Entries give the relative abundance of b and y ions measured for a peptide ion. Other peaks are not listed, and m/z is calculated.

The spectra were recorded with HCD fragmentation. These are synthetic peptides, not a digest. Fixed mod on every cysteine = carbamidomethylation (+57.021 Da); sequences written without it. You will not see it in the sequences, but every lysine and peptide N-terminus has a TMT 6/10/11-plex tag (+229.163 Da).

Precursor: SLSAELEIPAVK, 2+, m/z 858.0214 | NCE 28
317.202; I=12 "b1"
376.276; I=39 "y1"
430.286; I=16 "b2"
475.344; I=11 "y2"
517.318; I=11 "b3"
546.381; I=3 "y3"
588.355; I=10 "b4"
643.434; I=100 "y4"
717.398; I=20 "b5"
756.518; I=17 "y5"
830.482; I=13 "b6"
885.561; I=9 "y6"
959.525; I=22 "b7"
998.645; I=6 "y7"
1072.609; I=29 "b8"
1127.687; I=3 "y8"
1198.724; I=2 "y9"
1285.756; I=3 "y10"
1339.767; I=2 "b11"

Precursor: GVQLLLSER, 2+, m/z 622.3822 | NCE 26
175.119; I=100 "y1"
287.192; I=16 "b1"
304.162; I=6 "y2"
386.260; I=24 "b2"
391.194; I=10 "y3"
504.278; I=11 "y4"
514.319; I=32 "b3"
617.362; I=12 "y5"
627.403; I=60 "b4"

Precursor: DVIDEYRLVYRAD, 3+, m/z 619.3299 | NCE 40
134.045; I=11 "y1"
205.082; I=9 "y2"
345.197; I=43 "b1"
361.183; I=6 "y3"
444.266; I=49 "b2"
524.246; I=21 "y4"
528.285; I=73 "y8^2"
557.350; I=25 "b3"
560.795; I=21 "b7^2"
592.807; I=57 "y9^2"
617.337; I=13 "b8^2"
623.315; I=33 "y5"
666.872; I=17 "b9^2"
672.377; I=100 "b4"
706.862; I=4 "y11^2"
736.399; I=39 "y6"
748.403; I=19 "b10^2"
756.396; I=25 "y12^2"
801.419; I=46 "b5"
964.482; I=7 "b6"

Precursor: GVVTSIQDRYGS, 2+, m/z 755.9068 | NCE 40
106.050; I=2 "y1"
163.071; I=3 "y2"
287.192; I=67 "b1"
326.135; I=6 "y3"
386.260; I=88 "b2"
482.236; I=100 "y4"
485.328; I=55 "b3"
586.376; I=37 "b4"
593.343; I=18 "b9^2"
597.263; I=8 "y5"
673.408; I=70 "b5"
674.875; I=2 "b10^2"
703.385; I=5 "b11^2"
786.492; I=21 "b6"
838.405; I=7 "y7"
914.551; I=8 "b7"
925.437; I=10 "y8"
1026.485; I=16 "y9"
1029.578; I=16 "b8"
1125.553; I=15 "y10"
1224.622; I=4 "y11"

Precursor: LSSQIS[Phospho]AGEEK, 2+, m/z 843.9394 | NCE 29
343.254; I=86 "b1"
376.276; I=100 "y1"
430.286; I=44 "b2"
505.318; I=46 "y2"
517.318; I=23 "b3"
634.361; I=11 "y3"
645.377; I=63 "b4"
691.382; I=42 "y4"
758.461; I=42 "b5"
762.419; I=60 "y5"
929.418; I=10 "y6"

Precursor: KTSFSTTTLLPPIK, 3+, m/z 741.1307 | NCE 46
293.710; I=18 "y3^2"
294.218; I=7 "b1^2"
342.236; I=10 "y4^2"
344.742; I=6 "b2^2"
376.276; I=98 "y1"
388.258; I=22 "b3^2"
461.792; I=25 "b4^2"
489.360; I=37 "y2"
505.308; I=48 "b5^2"
555.832; I=41 "b6^2"
586.413; I=100 "y3"
587.428; I=35 "b1"
606.355; I=26 "b7^2"
656.879; I=6 "b8^2"
683.465; I=63 "y4"
688.476; I=5 "b2"
767.458; I=1 "y12^2"
775.508; I=6 "b3"
796.549; I=2 "y5"
922.576; I=7 "b4"
1009.608; I=8 "b5"
1110.656; I=5 "b6"
1211.704; I=3 "b7"
1312.751; I=2 "b8"

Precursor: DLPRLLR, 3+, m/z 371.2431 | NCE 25
175.119; I=16 "y1"
201.147; I=1 "y3^2"
288.203; I=7 "y2"
327.724; I=7 "y5^2"
345.197; I=62 "b1"
356.221; I=15 "b4^2"
384.266; I=100 "y6^2"
401.287; I=16 "y3"
412.763; I=7 "b5^2"
458.281; I=28 "b2"
469.305; I=12 "b6^2"

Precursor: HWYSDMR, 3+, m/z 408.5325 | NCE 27
175.119; I=11 "y1"
184.118; I=8 "b1^2"
254.613; I=1 "y4^2"
277.158; I=27 "b2^2"
306.159; I=95 "y2"
358.690; I=8 "b3^2"
367.229; I=100 "b1"
402.206; I=5 "b4^2"
421.186; I=11 "y3"
429.184; I=3 "y6^2"
459.719; I=16 "b5^2"
508.218; I=57 "y4"
553.308; I=31 "b2"
671.282; I=34 "y5"
716.372; I=2 "b3"
857.361; I=3 "y6"